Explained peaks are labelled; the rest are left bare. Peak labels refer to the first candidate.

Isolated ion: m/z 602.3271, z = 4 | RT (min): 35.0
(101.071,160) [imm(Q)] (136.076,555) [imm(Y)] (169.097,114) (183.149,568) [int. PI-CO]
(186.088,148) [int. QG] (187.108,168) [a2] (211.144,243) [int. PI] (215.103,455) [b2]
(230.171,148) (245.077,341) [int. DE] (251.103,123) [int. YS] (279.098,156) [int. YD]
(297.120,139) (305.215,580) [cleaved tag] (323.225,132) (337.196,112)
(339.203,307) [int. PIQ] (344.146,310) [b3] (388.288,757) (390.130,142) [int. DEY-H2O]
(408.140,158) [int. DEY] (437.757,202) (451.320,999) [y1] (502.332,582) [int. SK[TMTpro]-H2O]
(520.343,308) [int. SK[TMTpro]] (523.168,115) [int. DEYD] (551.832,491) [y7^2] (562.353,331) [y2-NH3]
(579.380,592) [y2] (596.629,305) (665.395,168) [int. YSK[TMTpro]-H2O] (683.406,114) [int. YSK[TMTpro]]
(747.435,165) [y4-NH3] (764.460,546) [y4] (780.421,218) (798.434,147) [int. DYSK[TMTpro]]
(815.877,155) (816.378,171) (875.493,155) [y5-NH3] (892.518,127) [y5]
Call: VDEYDYSK[TMTpro]PIQGQQK[TMTpro]
Reliability: confident
Modifications: a TMTpro tag on K8 and a TMTpro tag on K15
Formula: C95[13C]14H170N22[15N]4O34
Theoretical neutral mass: 2405.2724 Da
Mass error: +2.9 ppm
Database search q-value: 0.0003
Organism: Mus musculus
Precursor neutral mass: 2405.279 Da

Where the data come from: Material from Mus musculus was analysed. Recorded for this sample: material: heart. Protein cleavage by trypsin. Setup: Orbitrap Fusion Lumos, HCD.